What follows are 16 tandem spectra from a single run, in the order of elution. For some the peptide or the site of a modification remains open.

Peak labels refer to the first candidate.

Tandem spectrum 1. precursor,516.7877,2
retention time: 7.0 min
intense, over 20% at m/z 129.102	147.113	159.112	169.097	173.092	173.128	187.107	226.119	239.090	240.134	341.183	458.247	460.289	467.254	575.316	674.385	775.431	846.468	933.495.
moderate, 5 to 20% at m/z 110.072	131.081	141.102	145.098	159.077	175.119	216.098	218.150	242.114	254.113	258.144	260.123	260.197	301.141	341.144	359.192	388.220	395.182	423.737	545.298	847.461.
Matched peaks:
y1 +K: 147.113
y2 +A: 218.150
y4 +GK(cam): 460.289
y5 +D: 575.316
y6 +V: 674.385
y7 +T: 775.431
y7(2+): 388.220
y8 +A: 846.468
y8(2+): 423.737
y9 +S: 933.495
y9(2+): 467.254
b2 +VS: 187.107
b3 +A: 258.144
b4 +T: 359.192
y1-H2O: 129.102
y9-H2O(2+): 458.247
b2-H2O: 169.097
b3-H2O: 240.134
b4-H2O: 341.183
a2: 159.112
SA-CO internal: 131.081
AT-CO internal: 145.098
SA internal: 159.077
AT internal: 173.092
SAT-H2O internal: 242.114
SAT internal: 260.123
Top candidate: VSATVDGK(cam)AK
P(correct): 0.75
Competing matches: another sequence or form, probability 0.25

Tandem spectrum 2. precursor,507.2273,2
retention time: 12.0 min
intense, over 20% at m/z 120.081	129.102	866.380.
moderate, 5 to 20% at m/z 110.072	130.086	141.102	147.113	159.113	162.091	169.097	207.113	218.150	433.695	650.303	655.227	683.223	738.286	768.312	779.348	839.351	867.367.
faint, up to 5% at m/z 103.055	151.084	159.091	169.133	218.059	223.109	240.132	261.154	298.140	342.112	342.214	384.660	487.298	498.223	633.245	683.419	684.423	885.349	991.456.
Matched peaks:
y1 +K: 147.113
y2 +A: 218.150
y6: 779.348
y7 +S: 866.380
y7(2+): 433.695
b5: 683.223
b5(2+): 342.112
y1-H2O: 129.102
y1-NH3: 130.086
a2: 207.113
a5: 655.227
precursor-H2O(2+): 498.223
immonium H: 110.072
immonium F: 120.081
Top candidate: FSEC(cam)HLAK with a sodium ion in place of a proton (+21.982 Da); the site is not settled
P(correct): 0.90
Competing matches: none found

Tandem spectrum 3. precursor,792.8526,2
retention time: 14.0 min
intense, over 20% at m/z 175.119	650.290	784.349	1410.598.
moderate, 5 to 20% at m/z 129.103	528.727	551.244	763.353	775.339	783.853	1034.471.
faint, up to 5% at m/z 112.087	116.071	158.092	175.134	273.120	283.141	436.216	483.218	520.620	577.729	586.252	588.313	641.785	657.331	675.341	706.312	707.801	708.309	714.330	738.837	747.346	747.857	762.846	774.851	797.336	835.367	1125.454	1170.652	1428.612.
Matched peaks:
y1 +R: 175.119
y5: 588.313
y6 +S: 675.341
y7 +C(cam): 835.367
y9 +AQ: 1034.471
y12(2+) +D(na)KD: 707.801
b4: 436.216
b5 +D: 551.244
b13: 1410.598
y1-NH3: 158.092
y2-NH3: 273.120
y6-H2O: 657.331
precursor-H2O(2+): 783.853
precursor-NH3(2+): 784.349
immonium R-NH3: 112.087
y12(2+) 13C: 708.309
Top candidate: LGDKDAQC(cam)SGLQDR and a sodium ion in place of a proton (+21.982 Da), position not fixed by the fragments
P(correct): 0.90
Competing matches: none found
Species: Salmo salar

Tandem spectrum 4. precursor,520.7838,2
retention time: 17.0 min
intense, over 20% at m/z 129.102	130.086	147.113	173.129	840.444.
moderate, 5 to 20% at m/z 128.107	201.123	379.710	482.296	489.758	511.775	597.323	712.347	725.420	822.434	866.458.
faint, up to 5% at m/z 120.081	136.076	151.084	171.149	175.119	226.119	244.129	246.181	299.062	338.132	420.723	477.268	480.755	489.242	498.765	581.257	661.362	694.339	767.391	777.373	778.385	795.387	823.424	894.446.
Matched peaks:
y1 +K: 147.113
y2 +V: 246.181
y7: 840.444
y7(2+): 420.723
y8(2+) +I: 477.268
b2 +SI: 201.123
b3 +D(na): 338.132
b5 +KD: 581.257
b6 +L: 694.339
b7 +T: 795.387
b8 +V: 894.446
y1-H2O: 129.102
y1-NH3: 130.086
y7-H2O: 822.434
y7-NH3: 823.424
b7-H2O: 777.373
a2: 173.129
a7: 767.391
a8: 866.458
precursor-H2O(2+): 511.775
KD internal: 244.129
Top candidate: SIDKDLTVK with a sodium ion in place of a proton (+21.982 Da) (unlocalised)
P(correct): 0.90
Competing matches: none found

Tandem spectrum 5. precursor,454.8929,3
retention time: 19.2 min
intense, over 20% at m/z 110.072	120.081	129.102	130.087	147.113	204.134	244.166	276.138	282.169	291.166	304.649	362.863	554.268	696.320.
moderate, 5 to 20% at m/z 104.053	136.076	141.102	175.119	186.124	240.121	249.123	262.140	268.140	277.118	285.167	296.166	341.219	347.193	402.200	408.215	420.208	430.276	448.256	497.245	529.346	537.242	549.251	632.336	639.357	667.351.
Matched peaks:
y1 +K: 147.113
y2 +G: 204.134
y3 +S: 291.166
y4 +E: 420.208
y5 +E: 549.251
y6 +F: 696.320
b2 +QR: 285.167
b4 +PN(deam): 497.245
b5 +G: 554.268
b6 +I: 667.351
y1-H2O: 129.102
y1-NH3: 130.087
y2-H2O: 186.124
y4-H2O: 402.200
b2-NH3: 268.140
b4-H2O(2+): 240.121
b5-NH3: 537.242
a6: 639.357
FE-CO internal: 249.123
FE internal: 277.118
immonium F: 120.081
Top candidate: QRPN(deam)GIFEESGK
P(correct): 0.95
Competing matches: none found
Calculated monoisotopic mass: 1361.6575 Da; Precursor error: -0.5 ppm; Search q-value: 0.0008; Species: Salmo salar; Order taken from the database: Q1-R2, P3-N4

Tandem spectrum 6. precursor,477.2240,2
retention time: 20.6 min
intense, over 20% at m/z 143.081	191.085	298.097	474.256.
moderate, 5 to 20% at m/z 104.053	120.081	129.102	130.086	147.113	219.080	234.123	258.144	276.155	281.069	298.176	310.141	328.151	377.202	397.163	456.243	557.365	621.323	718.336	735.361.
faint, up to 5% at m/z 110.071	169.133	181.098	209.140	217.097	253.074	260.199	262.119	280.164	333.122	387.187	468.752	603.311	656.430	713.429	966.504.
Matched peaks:
y1 +K: 147.113
y2 +E: 276.155
y3 +T: 377.202
y4 +P: 474.256
y5 +F: 621.323
y6 +N: 735.361
b2 +SM: 219.080
b3 +N: 333.122
y1-H2O: 129.102
y1-NH3: 130.086
y2-H2O: 258.144
y4-H2O: 456.243
y5-H2O: 603.311
y6-NH3: 718.336
a2: 191.085
NF-CO internal: 234.123
NF internal: 262.119
PTE-H2O internal: 310.141
PTE internal: 328.151
immonium M: 104.053
immonium F: 120.081
Top candidate: SMNFPTEK
P(correct): 0.99
Competing matches: none found
Calculated monoisotopic mass: 952.4324 Da; Precursor error: +1.1 ppm; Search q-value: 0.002; Order taken from the database: S1-M2

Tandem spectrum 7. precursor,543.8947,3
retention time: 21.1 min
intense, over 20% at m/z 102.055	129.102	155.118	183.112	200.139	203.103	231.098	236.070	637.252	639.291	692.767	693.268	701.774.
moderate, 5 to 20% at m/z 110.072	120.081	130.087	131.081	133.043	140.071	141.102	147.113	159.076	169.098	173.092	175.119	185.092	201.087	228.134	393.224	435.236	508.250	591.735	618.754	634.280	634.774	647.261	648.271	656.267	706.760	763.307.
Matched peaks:
y2 +C(cam)G: 236.070
y11(2+): 637.252
y12(2+) +E: 701.774
b2 +NI: 228.134
b10(2+): 591.735
b11(2+) +L: 648.271
y12-H2O(2+): 692.767
a2: 200.139
immonium E: 102.055
immonium C(cam): 133.043
y12-H2O(2+) 13C: 693.268
Top candidate: NIEGQKENAC(cam)LVC(cam)G with a calcium ion in place of two protons (+37.947 Da); the site is not settled
P(correct): 0.40
Competing matches: another sequence or form, probability 0.60

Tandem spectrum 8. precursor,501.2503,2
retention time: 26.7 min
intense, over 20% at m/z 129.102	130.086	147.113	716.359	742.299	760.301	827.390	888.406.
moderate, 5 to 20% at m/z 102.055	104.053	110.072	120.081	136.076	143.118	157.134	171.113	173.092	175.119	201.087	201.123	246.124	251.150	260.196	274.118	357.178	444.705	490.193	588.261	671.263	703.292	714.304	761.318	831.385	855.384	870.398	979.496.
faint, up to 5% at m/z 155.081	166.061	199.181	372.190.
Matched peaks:
y1 +K: 147.113
y2 +I: 260.196
y6: 716.359
y7 +D: 831.385
y8 +G: 888.406
y8(2+): 444.705
b2 +IG: 171.113
b6: 671.263
b7 +A: 742.299
b8 +I: 855.384
y1-H2O: 129.102
y1-NH3: 130.086
y8-H2O: 870.398
a2: 143.118
a7: 714.304
a8: 827.390
immonium F: 120.081
Top candidate: IGDSEFAIK + a sodium ion in place of a proton (+21.982 Da) (site open)
P(correct): 0.90
Competing matches: none found

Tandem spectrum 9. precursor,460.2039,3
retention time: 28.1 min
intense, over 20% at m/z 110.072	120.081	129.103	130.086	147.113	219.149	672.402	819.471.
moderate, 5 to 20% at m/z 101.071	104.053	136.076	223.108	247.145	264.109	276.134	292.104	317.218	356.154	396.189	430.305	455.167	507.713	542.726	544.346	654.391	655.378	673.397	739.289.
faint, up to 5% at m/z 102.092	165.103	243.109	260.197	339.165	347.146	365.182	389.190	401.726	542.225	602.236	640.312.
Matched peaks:
y1 +K: 147.113
y3 +SM: 365.182
y5 +FQ: 640.312
y6(2+) +H: 389.190
b3 +GN(-nh3)H: 292.104
b4 +Y: 455.167
b5 +F: 602.236
b6 +H: 739.289
b8(2+) +FQ: 507.713
y1-H2O: 129.103
y1-NH3: 130.086
b9-H2O(2+): 542.225
b9-NH3(2+): 542.726
a3: 264.109
FQ internal: 276.134
immonium Q: 101.071
immonium M: 104.053
immonium H: 110.072
immonium F: 120.081
immonium Y: 136.076
Top candidate: GN(-nh3)HYFHFQSMK
P(correct): 0.70
Competing matches: another sequence or form, probability 0.30

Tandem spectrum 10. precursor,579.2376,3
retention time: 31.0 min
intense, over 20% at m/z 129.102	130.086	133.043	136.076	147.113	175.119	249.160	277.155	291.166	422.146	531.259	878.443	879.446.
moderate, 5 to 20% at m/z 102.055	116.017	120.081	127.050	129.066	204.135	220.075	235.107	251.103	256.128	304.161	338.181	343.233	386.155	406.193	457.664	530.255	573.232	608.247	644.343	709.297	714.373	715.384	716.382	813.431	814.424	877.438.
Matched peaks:
y1 +K: 147.113
y2 +G: 204.135
y3 +S: 291.166
y4 +D: 406.193
y6 +SD: 608.247
y7 +T: 709.297
y1-H2O: 129.102
y1-NH3: 130.086
a1: 133.043
a2: 220.075
precursor-H2O(3+): 573.232
immonium E: 102.055
Top candidate: C(cam)SEVTLDAITSDDSGK and a calcium ion in place of two protons (+37.947 Da), position not fixed by the fragments
P(correct): 0.40
Competing matches: another sequence or form, probability 0.60

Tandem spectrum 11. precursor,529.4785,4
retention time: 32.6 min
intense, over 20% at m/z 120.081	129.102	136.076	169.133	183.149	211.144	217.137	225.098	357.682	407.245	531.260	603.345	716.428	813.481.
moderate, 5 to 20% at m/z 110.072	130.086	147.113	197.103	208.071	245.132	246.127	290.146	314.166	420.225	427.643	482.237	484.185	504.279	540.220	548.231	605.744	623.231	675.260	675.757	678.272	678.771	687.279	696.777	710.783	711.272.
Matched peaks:
y1 +K: 147.113
y3 +C(cam)L: 420.225
y10(2+): 605.744
y11(2+) +Y: 687.279
b2 +SH: 225.098
b4 +KE: 482.237
b5(2+) +P: 290.146
b11(2+): 675.260
b12(2+) +A: 710.783
y1-H2O: 129.102
y1-NH3: 130.086
y4-NH3: 531.260
y11-H2O(2+): 678.272
y11-NH3(2+): 678.771
a2: 197.103
immonium H: 110.072
immonium F: 120.081
immonium Y: 136.076
b11(2+) 13C: 675.757
Top candidate: SHKEPYYDYAGAFQC(cam)LK and a calcium ion in place of two protons (+37.947 Da), position not fixed by the fragments
P(correct): 0.90
Competing matches: none found

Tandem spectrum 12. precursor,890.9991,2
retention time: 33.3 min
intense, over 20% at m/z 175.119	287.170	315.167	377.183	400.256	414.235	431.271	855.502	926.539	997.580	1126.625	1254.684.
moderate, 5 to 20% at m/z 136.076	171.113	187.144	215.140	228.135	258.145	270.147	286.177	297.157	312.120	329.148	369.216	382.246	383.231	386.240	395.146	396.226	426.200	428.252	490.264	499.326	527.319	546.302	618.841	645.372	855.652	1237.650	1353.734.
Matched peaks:
y1 +R: 175.119
y3 +K(cam)A: 431.271
y4 +D: 546.302
y5 +V: 645.372
y7 +PL: 855.502
y8 +A: 926.539
y9 +A: 997.580
y10 +E: 1126.625
y11 +Q: 1254.684
y12 +V: 1353.734
b2 +IG: 171.113
b3 +S: 258.145
b4 +G: 315.167
b5 +L: 428.252
b6 +V: 527.319
y11-NH3: 1237.650
y11-H2O(2+): 618.841
b4-H2O: 297.157
a4: 287.170
a5: 400.256
a6: 499.326
VQ internal: 228.135
QEA internal: 329.148
Top candidate: IGSGLVQEAAPLVDK(cam)AR
P(correct): 0.75
Competing matches: another sequence or form, probability 0.25

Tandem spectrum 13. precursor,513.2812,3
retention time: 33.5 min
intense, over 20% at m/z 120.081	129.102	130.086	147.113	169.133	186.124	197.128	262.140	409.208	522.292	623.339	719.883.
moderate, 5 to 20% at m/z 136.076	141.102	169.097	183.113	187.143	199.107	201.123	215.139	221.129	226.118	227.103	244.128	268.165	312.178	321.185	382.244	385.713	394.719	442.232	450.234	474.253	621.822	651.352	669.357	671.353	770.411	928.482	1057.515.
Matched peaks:
y1 +K: 147.113
y2 +D: 262.140
y3 +F: 409.208
y4 +L: 522.292
y5 +T: 623.339
y6 +F: 770.411
y8 +GT: 928.482
y9 +E: 1057.515
y10(2+) +K(cam): 621.822
y11(2+) +V: 671.353
y12(2+) +P: 719.883
b2 +VP: 197.128
y1-H2O: 129.102
y1-NH3: 130.086
y2-H2O: 244.128
a2: 169.133
TL-CO internal: 187.143
TL internal: 215.139
PVK(cam) internal: 382.244
PVK(cam)EGT internal: 669.357
immonium F: 120.081
Top candidate: VPVK(cam)EGTFTLFDK
P(correct): 0.90
Competing matches: none found
Calculated monoisotopic mass: 1536.8188 Da; Precursor error: +1.9 ppm; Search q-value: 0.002; Species: Salmo salar; Order taken from the database: G6-T7

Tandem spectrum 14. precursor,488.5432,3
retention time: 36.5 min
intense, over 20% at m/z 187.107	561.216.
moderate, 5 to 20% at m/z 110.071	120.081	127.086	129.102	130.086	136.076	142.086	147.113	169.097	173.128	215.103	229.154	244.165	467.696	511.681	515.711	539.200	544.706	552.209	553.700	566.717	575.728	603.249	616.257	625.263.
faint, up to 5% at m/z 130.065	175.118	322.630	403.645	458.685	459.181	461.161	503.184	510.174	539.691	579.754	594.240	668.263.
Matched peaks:
y1 +K: 147.113
y10(2+): 575.728
y11(2+) +V: 625.263
b2 +DV: 215.103
y1-H2O: 129.102
y1-NH3: 130.086
y10-H2O(2+): 566.717
y11-H2O(2+): 616.257
a2: 187.107
immonium F: 120.081
Top candidate: DVVTDNFLC(cam)TGGK, carrying a calcium ion in place of two protons (+37.947 Da) at an undetermined site
P(correct): 0.35
Competing matches: another sequence or form, probability 0.65

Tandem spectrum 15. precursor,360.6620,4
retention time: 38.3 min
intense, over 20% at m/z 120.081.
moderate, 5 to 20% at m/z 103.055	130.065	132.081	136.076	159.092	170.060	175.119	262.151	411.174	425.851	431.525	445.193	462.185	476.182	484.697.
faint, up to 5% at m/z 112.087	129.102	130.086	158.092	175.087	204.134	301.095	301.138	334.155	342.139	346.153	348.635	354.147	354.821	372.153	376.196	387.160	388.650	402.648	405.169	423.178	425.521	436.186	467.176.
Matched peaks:
y1 +R: 175.119
y2 +S: 262.151
y3 +N: 376.196
y6(2+) +SE(ca)I: 372.153
b2 +FW: 334.155
y1-NH3: 158.092
immonium R-NH3: 112.087
immonium F: 120.081
immonium Y: 136.076
immonium W: 159.092
Top candidate: FWTYVSEINSR with a calcium ion in place of two protons (+37.947 Da); the site is not settled
P(correct): 0.70
Competing matches: another sequence or form, probability 0.30

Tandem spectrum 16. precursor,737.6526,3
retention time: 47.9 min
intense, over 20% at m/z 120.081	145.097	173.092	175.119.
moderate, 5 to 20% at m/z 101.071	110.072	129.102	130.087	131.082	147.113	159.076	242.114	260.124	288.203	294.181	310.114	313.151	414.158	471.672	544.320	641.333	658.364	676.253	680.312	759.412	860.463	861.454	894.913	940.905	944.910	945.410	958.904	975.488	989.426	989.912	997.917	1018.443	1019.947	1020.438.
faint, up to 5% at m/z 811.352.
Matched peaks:
y1 +R: 175.119
y2 +I: 288.203
y4 +QQ: 544.320
y5 +N: 658.364
y6 +T: 759.412
y7 +T: 860.463
y8 +D: 975.488
y15(2+): 940.905
y17(2+) +SA: 1019.947
b2 +TA: 173.092
b3 +S: 260.124
y5-NH3: 641.333
b3-H2O: 242.114
b4-H2O: 313.151
a2: 145.097
AS-CO internal: 131.082
AS internal: 159.076
immonium Q: 101.071
immonium F: 120.081
Top candidate: TASATDIEDFFDTTNQQIR and a calcium ion in place of two protons (+37.947 Da), position not fixed by the fragments
P(correct): 0.90
Competing matches: none found
Species: Salmo salar

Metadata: The specimen is from Salmo salar. Serum diluted in Tris/SDS buffer, reduced with DTT, FASP clean-up, iodoacetamide alkylation, trypsin digestion, C18 StageTip desalting; 60 min C18 nanoLC gradient, Q Exactive data-dependent top-12 HCD, label-free. Recorded for this sample: material: blood serum. Peptides were generated by digestion with trypsin. Instrument = Q Exactive; fragmentation = HCD.